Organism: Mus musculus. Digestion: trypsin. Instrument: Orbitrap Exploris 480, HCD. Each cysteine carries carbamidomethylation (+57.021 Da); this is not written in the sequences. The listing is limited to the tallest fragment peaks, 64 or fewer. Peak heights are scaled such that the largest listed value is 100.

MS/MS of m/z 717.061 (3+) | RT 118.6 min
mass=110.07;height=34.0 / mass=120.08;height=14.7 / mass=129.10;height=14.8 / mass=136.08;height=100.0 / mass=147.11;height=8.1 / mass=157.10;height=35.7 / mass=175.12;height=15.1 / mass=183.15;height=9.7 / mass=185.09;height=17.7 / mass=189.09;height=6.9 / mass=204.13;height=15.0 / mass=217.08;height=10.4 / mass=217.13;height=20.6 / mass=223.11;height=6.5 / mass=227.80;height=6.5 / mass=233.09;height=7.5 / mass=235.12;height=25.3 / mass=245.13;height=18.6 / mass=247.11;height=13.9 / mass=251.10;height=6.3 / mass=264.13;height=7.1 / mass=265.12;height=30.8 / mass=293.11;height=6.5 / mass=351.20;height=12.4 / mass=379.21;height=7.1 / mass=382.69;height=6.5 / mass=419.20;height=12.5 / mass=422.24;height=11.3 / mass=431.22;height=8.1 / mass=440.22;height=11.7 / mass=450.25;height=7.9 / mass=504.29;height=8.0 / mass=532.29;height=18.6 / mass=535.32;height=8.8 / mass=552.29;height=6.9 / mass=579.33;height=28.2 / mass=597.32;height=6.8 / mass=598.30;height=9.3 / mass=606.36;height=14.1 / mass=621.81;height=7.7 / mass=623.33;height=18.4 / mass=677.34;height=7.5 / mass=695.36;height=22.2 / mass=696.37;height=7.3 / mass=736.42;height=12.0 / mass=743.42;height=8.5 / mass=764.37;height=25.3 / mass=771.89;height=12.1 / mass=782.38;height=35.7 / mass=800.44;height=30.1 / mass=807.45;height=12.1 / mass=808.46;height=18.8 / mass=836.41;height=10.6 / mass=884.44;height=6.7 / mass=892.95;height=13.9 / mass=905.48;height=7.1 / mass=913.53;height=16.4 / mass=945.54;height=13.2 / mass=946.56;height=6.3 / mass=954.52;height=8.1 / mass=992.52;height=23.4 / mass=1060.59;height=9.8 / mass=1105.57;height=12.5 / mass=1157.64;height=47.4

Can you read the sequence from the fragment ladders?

The precursor sits at m/z 717.061 with charge 3+, so the neutral mass is 2148.161 Da.

The y series is read from the C-terminus and starts from water plus a proton (19.018):
y1 147.11: +128.09 = K
y2 204.13: +57.02 = G
y3 351.20: +147.07 = F
y4 422.24: +71.04 = A
y5 535.32: +113.08 = L/I
y6 606.36: +71.04 = A
y7 743.42: +137.06 = H
y8 800.44: +57.02 = G
y9 913.53: +113.09 = L/I
y10 1060.59: +147.06 = F
y11 1157.64: +97.05 = P
From the last y ion up to MH+: 991.53 = a gap, left open

Starting from a proton (1.007), the b series reads from the N-terminus:
b2 185.09: +184.08 = maybe P + S; order not shown
b4 419.20: +234.11 = maybe A + Y, or F + S, or H + P; order not shown
b5 532.29: +113.09 = L/I
b7 782.38: +250.09 = maybe S + Y; order not shown
b9 992.52: +210.14 = maybe L/I + P; order not shown

These singly charged ions give only part of the sequence: <gap 184.08><gap 234.11>L<gap 250.09><gap 210.14>PFLGHALAFGK. Leu and Ile weigh the same, so both are written L.

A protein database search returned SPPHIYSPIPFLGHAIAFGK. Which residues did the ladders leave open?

The gap of 184.08 is SP, calculated 184.085.
The gap of 234.11 is PH, calculated 234.112.
The gap of 250.09 is YS, calculated 250.095.
The gap of 210.14 is PI, calculated 210.137.
Peptide mass: 2148.152 Da (calculated).

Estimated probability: 0.90
Matched peaks: 136.08 (immonium Y), 1157.64 (y11), 782.38 (b7), 157.10 (a2), 110.07 (immonium H), 800.44 (y8), 579.33 (y11^2), 764.37 (b7-H2O), 235.12 (internal-PH), 992.52 (b9), 217.13 (internal-PF-CO), 245.13 (internal-PF), 532.29 (b5), 623.33 (internal-PFLGHA), 185.09 (b2), 913.53 (y9), 204.13 (y2), 129.10 (y1-H2O), 120.08 (immonium F), 606.36 (y6), 419.20 (b4), 351.20 (y3), 440.22 (b8^2), 422.24 (y4), 1060.59 (y10), 598.30 (internal-PHIYS), 535.32 (y5), 743.42 (y7), 431.22 (b8-H2O^2), 147.11 (y1), 504.29 (a5), 233.09 (internal-YS-H2O), 677.34 (b6-H2O), 379.21 (internal-LGHA), 264.13 (b3-H2O), 552.29 (internal-PFLGH), 223.11 (internal-YS-CO), 382.69 (b7-H2O^2), 251.10 (internal-YS)